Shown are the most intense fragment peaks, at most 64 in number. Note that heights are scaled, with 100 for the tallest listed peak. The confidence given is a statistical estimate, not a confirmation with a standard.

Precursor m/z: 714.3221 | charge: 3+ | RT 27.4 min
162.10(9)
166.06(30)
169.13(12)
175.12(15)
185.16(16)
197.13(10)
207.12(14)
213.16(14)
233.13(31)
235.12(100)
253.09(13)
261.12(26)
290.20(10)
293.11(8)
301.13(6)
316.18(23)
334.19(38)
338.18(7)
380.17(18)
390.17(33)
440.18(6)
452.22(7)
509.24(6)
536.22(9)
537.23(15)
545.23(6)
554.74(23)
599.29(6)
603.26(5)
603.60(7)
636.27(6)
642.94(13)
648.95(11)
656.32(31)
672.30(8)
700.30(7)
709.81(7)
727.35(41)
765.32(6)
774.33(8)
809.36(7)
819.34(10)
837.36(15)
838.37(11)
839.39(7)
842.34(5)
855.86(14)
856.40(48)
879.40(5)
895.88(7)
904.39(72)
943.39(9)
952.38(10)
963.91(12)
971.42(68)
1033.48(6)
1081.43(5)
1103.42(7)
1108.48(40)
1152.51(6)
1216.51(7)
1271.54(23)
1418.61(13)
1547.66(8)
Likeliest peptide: VPHPYEFYHDEAGFNYR
How sure: 0.99
Other contenders: none
PTMs: none
Molecular formula: C101H129N25O28
Theoretical neutral mass: 2139.9439 Da
Precursor mass error: +0.3 ppm
Explained intensity: 79%
Backbone bonds with an ion: 15 of 16
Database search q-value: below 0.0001
Protein match: DegT/DnrJ/EryC1/StrS aminotransferase (VSAL_I0171, B6EPC8)
Species: Aliivibrio salmonicida
Fragment matches:
162.10(9) ?
166.06(30) ?
169.13(12) a2
175.12(15) y1
185.16(16) ?
197.13(10) b2
207.12(14) PH-CO internal
213.16(14) ?
233.13(31) PY-CO internal
235.12(100) PH internal
253.09(13) HD internal
261.12(26) PY internal
290.20(10) ?
293.11(8) YE internal
301.13(6) YH internal
316.18(23) b3-H2O
334.19(38) b3
338.18(7) y2
380.17(18) ?
390.17(33) PYE internal
440.18(6) YEF internal
452.22(7) y3
509.24(6) ?
536.22(9) ?
537.23(15) PYEF internal
545.23(6) ?
554.74(23) y9++
599.29(6) y4
603.26(5) y14+++
603.60(7) y14+++ 13C
636.27(6) y10++
642.94(13) ?
648.95(11) y15+++
656.32(31) y5
672.30(8) ?
700.30(7) PYEFY internal
709.81(7) y11++
727.35(41) y6
765.32(6) y12-H2O++
774.33(8) y12++
809.36(7) ?
819.34(10) ?
837.36(15) PYEFYH internal
838.37(11) ?
839.39(7) ?
842.34(5) ?
855.86(14) y13++
856.40(48) y7
879.40(5) ?
895.88(7) y14-NH3++
904.39(72) y14++
943.39(9) ?
952.38(10) ?
963.91(12) y15-H2O++
971.42(68) y8
1033.48(6) b8
1081.43(5) ?
1103.42(7) ?
1108.48(40) y9
1152.51(6) ?
1216.51(7) ?
1271.54(23) y10
1418.61(13) y11
1547.66(8) y12

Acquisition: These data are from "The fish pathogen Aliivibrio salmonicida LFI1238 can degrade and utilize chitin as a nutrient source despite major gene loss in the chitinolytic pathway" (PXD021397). The sample under study is from Aliivibrio salmonicida LFI1238. Experimental condition: strain: LFI1238; medium: minimal medium with 1% beta-chitin as sole carbon source; time: mid-exponential phase. Proteolysis: trypsin. Precursors were fragmented using HCD; instrument: Q Exactive.